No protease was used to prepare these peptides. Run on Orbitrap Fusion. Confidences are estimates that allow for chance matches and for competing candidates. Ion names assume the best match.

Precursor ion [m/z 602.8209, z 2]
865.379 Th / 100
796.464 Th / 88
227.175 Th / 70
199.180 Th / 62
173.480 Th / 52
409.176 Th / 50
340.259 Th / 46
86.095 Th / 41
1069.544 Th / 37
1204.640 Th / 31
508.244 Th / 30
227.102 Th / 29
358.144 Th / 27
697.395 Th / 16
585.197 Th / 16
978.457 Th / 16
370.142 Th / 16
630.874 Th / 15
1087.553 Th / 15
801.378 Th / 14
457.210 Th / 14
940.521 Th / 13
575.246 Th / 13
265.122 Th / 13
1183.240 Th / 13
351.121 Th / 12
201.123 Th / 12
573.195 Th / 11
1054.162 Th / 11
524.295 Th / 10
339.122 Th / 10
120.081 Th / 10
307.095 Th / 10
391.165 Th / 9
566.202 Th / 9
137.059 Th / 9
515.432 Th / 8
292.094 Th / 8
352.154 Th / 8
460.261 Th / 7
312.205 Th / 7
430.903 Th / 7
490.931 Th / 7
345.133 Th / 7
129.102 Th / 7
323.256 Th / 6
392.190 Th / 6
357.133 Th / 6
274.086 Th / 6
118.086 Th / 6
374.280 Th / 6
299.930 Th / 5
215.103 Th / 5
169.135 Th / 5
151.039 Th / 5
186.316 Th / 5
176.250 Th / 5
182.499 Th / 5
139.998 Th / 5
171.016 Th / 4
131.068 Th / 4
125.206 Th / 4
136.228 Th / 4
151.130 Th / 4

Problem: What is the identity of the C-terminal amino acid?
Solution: Valine, V.

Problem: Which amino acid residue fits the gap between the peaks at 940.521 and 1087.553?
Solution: Taking the difference yields 147.032, in agreement with methionine (M) with oxidation, residue mass 147.035.

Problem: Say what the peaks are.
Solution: 86.095 imm L/I, 118.086 y1+, 199.180 a2+, 201.123 y2-CH4SO+, 227.102 internal-PE, 227.175 b2+, 265.122 y2+, 274.086 internal-GSM(+15.99)-H2O, 292.094 internal-GSM(+15.99), 340.259 b3+, 352.154 y3+, 358.144 internal-PEM, 391.165 y4-H2O+, 409.176 y4+, 457.210 internal-PEMV, 508.244 y5+, 697.395 b6+, 796.464 b7+, 801.378 y8-CH4SO+, 865.379 y8+, 940.521 b9+, 978.457 y9+, 1069.544 b10-H2O+, 1087.553 b10+

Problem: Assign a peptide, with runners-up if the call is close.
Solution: IILPEMVGSM(+15.99)V
Posterior probability: 0.99

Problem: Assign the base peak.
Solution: At m/z 865.379 the ion is y8+, which denotes the last 8 residues (PEMVGSMV), charge 1+.

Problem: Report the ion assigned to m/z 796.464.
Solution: Identity of m/z 796.464: b7+ - the first 7 residues (IILPEMV), charge 1+.

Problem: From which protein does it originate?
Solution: Small ribosomal subunit protein uS19 (RPS15, P62841), residues 84 to 94.

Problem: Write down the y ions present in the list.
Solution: y1, y2, y3, y4, y5, y8 and y9.